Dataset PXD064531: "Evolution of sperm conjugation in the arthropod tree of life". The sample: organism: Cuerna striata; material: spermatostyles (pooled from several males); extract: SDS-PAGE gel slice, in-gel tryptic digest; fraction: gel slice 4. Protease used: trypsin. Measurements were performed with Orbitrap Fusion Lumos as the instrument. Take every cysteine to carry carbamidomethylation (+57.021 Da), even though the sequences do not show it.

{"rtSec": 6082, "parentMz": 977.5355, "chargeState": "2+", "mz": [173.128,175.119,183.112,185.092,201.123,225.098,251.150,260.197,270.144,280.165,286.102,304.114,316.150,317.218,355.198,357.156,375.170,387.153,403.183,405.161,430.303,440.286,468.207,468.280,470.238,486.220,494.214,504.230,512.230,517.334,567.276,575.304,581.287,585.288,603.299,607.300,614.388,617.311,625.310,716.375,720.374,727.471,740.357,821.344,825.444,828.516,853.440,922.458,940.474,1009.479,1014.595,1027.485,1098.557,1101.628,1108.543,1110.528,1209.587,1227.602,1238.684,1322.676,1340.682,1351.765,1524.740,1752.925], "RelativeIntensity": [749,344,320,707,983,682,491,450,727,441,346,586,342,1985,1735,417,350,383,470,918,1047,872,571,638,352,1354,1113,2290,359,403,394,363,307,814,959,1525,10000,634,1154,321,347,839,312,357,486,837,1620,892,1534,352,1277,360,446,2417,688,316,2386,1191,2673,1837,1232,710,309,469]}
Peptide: VTSTDVIHSWTIPSIGIK, probability 0.99
Chemical formula: C89H144N22O27
Precursor mass error: -0.3 ppm
Matched intensity: 80%
Bond coverage: 13 of 17
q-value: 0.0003
Source protein: Cytochrome c oxidase subunit 2 (COII, A0A089VEW1)
Specificity: one end was not made by the enzyme
Stretches of unproven order: V1-T2, S3-D5, I17-K18
Peak annotations: a2 at 173.128; b2-18 at 183.112; internal PS at 185.092; b2 at 201.123; internal HS at 225.098; internal IH at 251.150; y2 at 260.197; b3-18 at 270.144; internal STD-18 at 286.102; internal STD at 304.114; internal TDV at 316.150; y3 at 317.218; internal PSIG at 355.198; internal STDV at 403.183; internal TSTD at 405.161; y4 at 430.303; internal PSIGI at 468.280; b5-18 at 486.220; b5 at 504.230; y5 at 517.334; a6 at 575.304; b6-18 at 585.288; b6 at 603.299; y6 at 614.388; b7 at 716.375; y7 at 727.471; y15-17^2 at 825.444; y8 at 828.516; b8 at 853.440; b9-18 at 922.458; b9 at 940.474; y9 at 1014.595; y10 at 1101.628; b10-18 at 1108.543; b11-18 at 1209.587; b11 at 1227.602; y11 at 1238.684; b12-18 at 1322.676; b12 at 1340.682; y12 at 1351.765